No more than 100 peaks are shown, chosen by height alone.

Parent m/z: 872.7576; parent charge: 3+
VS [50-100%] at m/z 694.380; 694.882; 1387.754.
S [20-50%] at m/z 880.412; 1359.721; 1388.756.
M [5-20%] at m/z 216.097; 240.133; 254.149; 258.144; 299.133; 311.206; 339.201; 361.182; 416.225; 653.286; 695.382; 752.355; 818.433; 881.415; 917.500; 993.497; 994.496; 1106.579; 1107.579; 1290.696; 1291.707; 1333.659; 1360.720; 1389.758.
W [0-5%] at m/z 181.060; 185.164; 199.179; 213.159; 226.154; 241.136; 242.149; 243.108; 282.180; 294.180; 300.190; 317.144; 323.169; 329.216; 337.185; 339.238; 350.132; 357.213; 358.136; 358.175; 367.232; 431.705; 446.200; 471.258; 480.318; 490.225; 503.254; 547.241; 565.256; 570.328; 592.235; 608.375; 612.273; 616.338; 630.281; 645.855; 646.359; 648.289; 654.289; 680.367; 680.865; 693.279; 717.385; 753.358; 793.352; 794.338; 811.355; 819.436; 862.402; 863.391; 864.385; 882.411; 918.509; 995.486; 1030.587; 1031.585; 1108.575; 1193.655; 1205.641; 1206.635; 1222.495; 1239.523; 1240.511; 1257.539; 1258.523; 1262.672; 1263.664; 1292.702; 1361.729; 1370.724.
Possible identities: {"SQTFTTYADNQPGVLIQVYEGER": "99%"}
Molecular formula: C115H174N30O40
Calculated monoisotopic mass: 2615.2504 Da
Intensity explained: 35%
Cleavages seen: 13 of 22
Measured neutral mass: 2615.251 Da
Residues the ladder does not order: S1-Q2, F4-T5, T6-Q11, G21-R23
Interpreted peaks: 1359.721 y(12), 880.412 y(7), 1106.579 y(9), 993.497 y(8), 653.286 y(5), 1360.720 y(12) M+1, 752.355 y(6), 216.097 b(2), 994.496 y(8) M+1, 361.182 y(3), 1107.579 y(9) M+1, 881.415 y(7) M+1, 254.149 int PGV, 299.133 b(3)-H2O, 680.367 y(12)^2+, 367.232 int PGVL, 317.144 b(3), 490.225 y(4), 654.289 y(5) M+1, 1262.672 y(11), 1361.729 y(12) M+2, 863.391 y(7)-NH3, 1257.539 b(11), 753.358 y(6) M+1, 680.865 y(12)^2+ M+1, 882.411 y(7) M+2, 608.375 int PGVLIQ, 1205.641 y(10), 811.355 b(7)-H2O, 431.705 y(7)-H2O^2+, 1240.511 b(11)-NH3, 862.402 y(7)-H2O, 446.200 b(4)-H2O, 480.318 int PGVLI, 1239.523 b(11)-H2O, 1108.575 y(9) M+2, 565.256 b(5), 350.132 int YAD, 1206.635 y(10) M+1, 358.136 int DNQ
Another precursor seems to contribute: GLSVPPYIVTTLSPGSR [z=2] - 258.144 b(3), 357.213 b(4), 416.225 y(4), 503.254 y(5), 616.338 y(6), 717.385 y(7), 818.433 y(8), 917.500 y(9), 1030.587 y(10), 1193.655 y(11), 1290.696 y(12), 1387.754 y(13)

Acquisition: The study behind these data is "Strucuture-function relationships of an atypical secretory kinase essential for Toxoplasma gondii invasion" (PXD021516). The sample originates from Toxoplasma gondii GT1. Digestion of the proteins employed trypsin. Instrument used: Q Exactive Plus.